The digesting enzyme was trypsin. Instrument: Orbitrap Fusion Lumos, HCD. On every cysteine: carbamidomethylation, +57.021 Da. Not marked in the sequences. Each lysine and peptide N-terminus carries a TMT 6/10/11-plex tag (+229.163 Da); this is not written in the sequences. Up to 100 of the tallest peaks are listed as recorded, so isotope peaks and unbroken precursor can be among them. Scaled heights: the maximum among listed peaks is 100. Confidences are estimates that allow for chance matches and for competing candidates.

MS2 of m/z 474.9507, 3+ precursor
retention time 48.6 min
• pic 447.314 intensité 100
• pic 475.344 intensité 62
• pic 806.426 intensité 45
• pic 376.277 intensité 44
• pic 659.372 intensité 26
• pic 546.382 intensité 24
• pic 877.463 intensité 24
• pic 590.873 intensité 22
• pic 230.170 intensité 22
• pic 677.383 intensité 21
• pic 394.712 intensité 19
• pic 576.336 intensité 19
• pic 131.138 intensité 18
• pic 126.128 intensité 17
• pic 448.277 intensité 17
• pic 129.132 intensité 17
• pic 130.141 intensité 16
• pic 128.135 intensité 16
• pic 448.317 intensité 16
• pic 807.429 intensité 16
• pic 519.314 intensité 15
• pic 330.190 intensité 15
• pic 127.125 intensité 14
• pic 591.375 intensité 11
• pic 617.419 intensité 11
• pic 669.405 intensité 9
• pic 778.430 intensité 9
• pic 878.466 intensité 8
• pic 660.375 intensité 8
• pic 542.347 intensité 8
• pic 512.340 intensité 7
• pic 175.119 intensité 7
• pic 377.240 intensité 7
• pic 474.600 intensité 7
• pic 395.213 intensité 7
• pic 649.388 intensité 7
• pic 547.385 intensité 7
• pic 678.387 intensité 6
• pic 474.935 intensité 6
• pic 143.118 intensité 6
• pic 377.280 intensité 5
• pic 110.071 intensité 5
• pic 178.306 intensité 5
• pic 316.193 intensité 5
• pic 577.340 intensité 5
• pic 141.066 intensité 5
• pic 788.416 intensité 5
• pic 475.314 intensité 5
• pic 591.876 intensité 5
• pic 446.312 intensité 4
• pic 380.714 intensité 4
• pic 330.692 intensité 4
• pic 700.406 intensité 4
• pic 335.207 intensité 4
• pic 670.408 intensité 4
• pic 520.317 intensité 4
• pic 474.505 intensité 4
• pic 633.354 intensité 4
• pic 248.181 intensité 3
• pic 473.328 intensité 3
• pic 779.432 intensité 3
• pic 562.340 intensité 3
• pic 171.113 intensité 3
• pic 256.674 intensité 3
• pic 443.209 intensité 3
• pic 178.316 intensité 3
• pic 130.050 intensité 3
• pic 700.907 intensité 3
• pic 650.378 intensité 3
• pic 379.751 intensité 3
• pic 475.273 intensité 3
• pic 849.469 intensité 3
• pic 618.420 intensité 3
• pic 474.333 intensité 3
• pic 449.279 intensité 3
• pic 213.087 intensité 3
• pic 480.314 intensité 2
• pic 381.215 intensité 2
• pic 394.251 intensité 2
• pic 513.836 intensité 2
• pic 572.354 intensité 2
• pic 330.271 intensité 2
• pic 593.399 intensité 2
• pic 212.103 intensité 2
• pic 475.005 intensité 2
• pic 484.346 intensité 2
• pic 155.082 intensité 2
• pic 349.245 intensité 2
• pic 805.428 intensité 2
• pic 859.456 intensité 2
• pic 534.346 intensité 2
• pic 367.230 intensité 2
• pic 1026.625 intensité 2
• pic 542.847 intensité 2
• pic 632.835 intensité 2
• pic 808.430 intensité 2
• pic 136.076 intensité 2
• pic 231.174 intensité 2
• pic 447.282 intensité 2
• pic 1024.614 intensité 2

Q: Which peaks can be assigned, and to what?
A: 126.128: reporter ion, 127.125: reporter ion, 128.135: reporter ion, 129.132: reporter ion, 130.141: reporter ion, 131.138: reporter ion, 143.118: AV-CO internal, 171.113: AV internal, 230.170: tag ion, 231.174: tag ion M+1, 349.245: a1, 376.277: y1, 377.240: b1, 377.280: y1 M+1, 447.314: y2, 448.277: b2, 448.317: y2 M+1, 449.279: b2 M+1, 519.314: b3, 520.317: b3 M+1, 546.382: y3, 547.385: y3 M+1, 576.336: b4, 577.340: b4 M+1, 617.419: y4, 618.420: y4 M+1, 649.388: a5, 659.372: b5-H2O, 660.375: b5-H2O M+1, 677.383: b5, 678.387: b5 M+1, 778.430: a6, 779.432: a6 M+1, 788.416: b6-H2O, 806.426: b6, 807.429: b6 M+1, 808.430: b6 M+2, 849.469: a7, 859.456: b7-H2O, 877.463: b7, 878.466: b7 M+1

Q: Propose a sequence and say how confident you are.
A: FAAGTEAVAK
How sure: 0.99

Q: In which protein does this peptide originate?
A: Phosphoglycerate kinase 3, cytosolic (PGK3, Q9SAJ4), residues 332 to 341 (shared; other genes: 1).

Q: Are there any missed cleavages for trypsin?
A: The peptide contains none.